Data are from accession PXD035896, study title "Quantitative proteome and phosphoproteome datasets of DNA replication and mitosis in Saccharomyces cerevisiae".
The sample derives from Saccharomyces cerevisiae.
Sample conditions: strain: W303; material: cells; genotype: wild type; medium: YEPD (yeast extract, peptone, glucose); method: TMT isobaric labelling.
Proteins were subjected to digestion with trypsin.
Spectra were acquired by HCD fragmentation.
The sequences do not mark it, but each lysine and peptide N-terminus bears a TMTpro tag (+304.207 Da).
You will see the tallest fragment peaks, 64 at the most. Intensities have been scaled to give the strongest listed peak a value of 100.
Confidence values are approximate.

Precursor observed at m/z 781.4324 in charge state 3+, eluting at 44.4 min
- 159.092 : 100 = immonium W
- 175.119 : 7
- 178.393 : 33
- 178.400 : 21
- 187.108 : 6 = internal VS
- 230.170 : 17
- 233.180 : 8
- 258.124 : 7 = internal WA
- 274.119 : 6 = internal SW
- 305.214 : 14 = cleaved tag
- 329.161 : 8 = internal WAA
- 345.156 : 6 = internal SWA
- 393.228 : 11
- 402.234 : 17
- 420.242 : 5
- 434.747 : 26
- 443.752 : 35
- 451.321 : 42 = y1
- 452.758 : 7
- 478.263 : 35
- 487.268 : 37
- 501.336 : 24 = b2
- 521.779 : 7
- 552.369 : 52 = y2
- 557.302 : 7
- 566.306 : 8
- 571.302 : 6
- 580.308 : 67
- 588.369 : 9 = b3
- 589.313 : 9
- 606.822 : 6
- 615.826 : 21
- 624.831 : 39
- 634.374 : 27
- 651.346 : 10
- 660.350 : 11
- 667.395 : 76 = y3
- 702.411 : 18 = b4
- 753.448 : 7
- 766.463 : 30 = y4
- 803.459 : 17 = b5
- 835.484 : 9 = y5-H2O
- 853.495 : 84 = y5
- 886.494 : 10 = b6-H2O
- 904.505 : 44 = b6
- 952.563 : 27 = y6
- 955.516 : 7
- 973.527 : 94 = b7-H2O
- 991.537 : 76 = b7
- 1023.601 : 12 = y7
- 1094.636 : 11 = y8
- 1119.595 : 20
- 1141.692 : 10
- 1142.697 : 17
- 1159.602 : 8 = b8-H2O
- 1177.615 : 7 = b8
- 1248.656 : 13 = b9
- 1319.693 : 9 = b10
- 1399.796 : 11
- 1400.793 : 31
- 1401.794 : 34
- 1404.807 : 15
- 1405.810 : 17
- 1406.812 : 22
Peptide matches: {"PVSNTTSWAAAVSVDTK": "99%"}
Mods: only the fixed ones
Chemical formula: C91[13C]14H170N22[15N]4O33
Calculated mass: 2341.2775 Da
Matched intensity: 55%
Bonds covered: 15 of 16
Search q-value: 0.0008